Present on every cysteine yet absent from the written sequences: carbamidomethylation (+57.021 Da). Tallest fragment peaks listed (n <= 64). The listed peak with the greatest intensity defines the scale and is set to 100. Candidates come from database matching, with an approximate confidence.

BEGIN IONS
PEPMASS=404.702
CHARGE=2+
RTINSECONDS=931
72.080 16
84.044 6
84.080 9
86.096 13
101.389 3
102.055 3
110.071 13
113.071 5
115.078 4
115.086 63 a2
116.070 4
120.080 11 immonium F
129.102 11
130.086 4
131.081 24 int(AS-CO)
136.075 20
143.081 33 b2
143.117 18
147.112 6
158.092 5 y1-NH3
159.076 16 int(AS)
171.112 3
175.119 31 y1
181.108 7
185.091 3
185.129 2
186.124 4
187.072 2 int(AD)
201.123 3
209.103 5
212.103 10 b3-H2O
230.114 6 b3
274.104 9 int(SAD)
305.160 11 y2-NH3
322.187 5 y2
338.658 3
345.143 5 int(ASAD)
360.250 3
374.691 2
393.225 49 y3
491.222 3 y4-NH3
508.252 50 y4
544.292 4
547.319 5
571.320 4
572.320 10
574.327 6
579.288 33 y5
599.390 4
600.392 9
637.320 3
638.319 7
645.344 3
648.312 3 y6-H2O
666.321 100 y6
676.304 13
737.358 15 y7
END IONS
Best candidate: AASADAFR 99%
Modifications: none; Theoretical neutral mass: 807.3875 Da; Backbone bonds with an ion: 7 of 7; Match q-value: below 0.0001; Measured neutral mass: 807.389 Da

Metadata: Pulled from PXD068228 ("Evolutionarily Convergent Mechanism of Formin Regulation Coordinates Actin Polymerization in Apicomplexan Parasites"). Sample origin: Toxoplasma gondii ME49. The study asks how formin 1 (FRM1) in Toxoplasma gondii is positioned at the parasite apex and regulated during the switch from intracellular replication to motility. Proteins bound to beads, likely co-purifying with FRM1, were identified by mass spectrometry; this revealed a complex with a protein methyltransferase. Experimental condition: strain: ME49; extract: in-gel tryptic digest. The protease here was trypsin. These spectra were measured on Orbitrap Eclipse.